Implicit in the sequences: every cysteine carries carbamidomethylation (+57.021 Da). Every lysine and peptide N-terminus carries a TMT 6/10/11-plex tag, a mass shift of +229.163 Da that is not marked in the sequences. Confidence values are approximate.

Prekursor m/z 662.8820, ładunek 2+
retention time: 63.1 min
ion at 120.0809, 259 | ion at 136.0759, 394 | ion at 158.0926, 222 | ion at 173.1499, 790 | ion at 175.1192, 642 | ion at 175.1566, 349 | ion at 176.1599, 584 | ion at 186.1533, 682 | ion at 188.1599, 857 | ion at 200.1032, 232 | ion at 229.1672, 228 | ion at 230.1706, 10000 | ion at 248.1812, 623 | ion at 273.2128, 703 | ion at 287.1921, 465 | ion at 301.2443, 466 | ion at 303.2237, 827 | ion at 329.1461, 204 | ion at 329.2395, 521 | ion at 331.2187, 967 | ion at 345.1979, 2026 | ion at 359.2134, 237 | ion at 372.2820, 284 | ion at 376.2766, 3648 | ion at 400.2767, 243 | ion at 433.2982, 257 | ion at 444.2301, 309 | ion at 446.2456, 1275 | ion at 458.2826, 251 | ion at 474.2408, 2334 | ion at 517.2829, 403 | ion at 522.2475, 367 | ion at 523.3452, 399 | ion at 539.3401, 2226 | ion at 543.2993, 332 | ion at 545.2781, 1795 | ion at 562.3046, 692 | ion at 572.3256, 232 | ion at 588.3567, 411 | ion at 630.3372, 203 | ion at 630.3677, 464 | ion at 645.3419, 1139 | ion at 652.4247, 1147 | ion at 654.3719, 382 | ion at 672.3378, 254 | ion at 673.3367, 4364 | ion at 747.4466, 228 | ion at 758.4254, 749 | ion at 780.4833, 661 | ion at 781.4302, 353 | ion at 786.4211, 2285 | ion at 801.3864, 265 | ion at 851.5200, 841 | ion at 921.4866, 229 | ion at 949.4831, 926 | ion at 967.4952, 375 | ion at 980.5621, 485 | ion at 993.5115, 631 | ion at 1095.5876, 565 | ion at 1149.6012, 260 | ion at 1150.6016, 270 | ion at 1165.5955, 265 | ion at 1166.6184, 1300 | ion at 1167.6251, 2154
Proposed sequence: DEAQLYK
ID confidence: secure, 99%
Chemical formula: C54[13C]8H99N11[15N]2O18 | Monoisotopic mass: 1323.7440 Da | Explained intensity: 64% | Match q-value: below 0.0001 | Protein's organism: Mus musculus | Measured neutral mass: 1323.749 Da | Residues the ladder does not order: none
Annotated peaks:
136.0759,imm. Y
200.1032,int. AQ
230.1706,tag ion
329.1461,int. EAQ
345.1979,b1
376.2766,y1
446.2456,a2
474.2408,b2
517.2829,a3
539.3401,y2
545.2781,b3
645.3419,a4
652.4247,y3
654.3719,precursor-NH3++
673.3367,b4
758.4254,a5
780.4833,y4
786.4211,b5
851.5200,y5
921.4866,a6
949.4831,b6
980.5621,y6

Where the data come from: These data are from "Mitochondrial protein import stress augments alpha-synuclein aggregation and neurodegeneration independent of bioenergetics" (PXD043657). The sample was sourced from Mus musculus. Sample conditions: material: spinal cord, Triton X-100 insoluble fraction; extract: 0.5% Triton X-100 insoluble fraction. Proteolysis: trypsin. Data were collected on Orbitrap Fusion Lumos.